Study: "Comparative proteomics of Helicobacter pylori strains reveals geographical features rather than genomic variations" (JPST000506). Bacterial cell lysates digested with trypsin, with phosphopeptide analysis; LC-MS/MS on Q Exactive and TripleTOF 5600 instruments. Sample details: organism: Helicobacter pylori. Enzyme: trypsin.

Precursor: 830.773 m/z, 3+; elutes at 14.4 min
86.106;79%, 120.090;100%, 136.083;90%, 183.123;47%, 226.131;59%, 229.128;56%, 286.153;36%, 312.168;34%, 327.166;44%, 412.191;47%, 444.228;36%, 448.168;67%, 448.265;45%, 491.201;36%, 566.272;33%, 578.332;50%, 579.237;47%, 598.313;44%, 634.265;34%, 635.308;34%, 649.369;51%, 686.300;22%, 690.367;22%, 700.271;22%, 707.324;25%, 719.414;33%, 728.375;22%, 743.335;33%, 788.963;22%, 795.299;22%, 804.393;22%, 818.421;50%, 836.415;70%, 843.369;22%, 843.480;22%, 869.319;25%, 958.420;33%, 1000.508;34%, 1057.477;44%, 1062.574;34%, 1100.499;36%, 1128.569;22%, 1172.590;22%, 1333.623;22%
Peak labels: 448.265 is y4 | 719.414 is y7 | 448.168 is b3 | 958.420 is b7 | 1057.477 is b8 | 1333.623 is b10 | 1172.590 is b20^2+
ID: NWM(+15.99)IHPYVYLIPEVGTLPGFK (moderate, 80%); or NWM(+15.99)IHPYVYLIPQVGTLPGFK as its M+1 isotope (very weak, 10%)